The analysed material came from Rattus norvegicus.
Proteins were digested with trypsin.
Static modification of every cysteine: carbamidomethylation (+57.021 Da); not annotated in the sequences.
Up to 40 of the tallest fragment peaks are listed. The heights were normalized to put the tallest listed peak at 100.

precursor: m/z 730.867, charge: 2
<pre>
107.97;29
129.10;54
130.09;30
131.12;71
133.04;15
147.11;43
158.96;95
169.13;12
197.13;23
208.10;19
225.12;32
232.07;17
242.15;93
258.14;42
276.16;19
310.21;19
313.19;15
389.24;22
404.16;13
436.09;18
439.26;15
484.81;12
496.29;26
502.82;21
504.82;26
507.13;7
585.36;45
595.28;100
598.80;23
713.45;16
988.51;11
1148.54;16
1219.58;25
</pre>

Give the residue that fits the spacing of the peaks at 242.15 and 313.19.
The gap amounts to 71.04; the matching residue is alanine (A) at residue mass 71.04.

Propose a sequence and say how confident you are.
LQACCDKPVLQ[+0.9840]K
Probability correct: 99%
Alternatives: none in contention

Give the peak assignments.
147.11: y1; 276.16: y2; 389.24: y3; 585.36: y5; 713.45: y6; 988.51: y8; 1148.54: y9; 1219.58: y10; 242.15: b2; 313.19: b3; 129.10: y1-H2O; 130.09: y1-NH3; 258.14: y2-H2O; 225.12: b2-NH3; 310.21: internal PVL; 404.16: internal CDK; 436.09: internal CCD; 439.26: internal PVLQ[+0.9840]; 507.13: internal ACCD; 133.04: C(cam) immonium

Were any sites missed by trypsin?
No.

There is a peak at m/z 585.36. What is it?
You are looking at y5 at m/z 585.36, which corresponds to the last 5 residues (PVLQK), charge 1+.

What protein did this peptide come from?
Albumin (Alb, P02770), residues 299 to 310.

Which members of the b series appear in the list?
b2 and b3.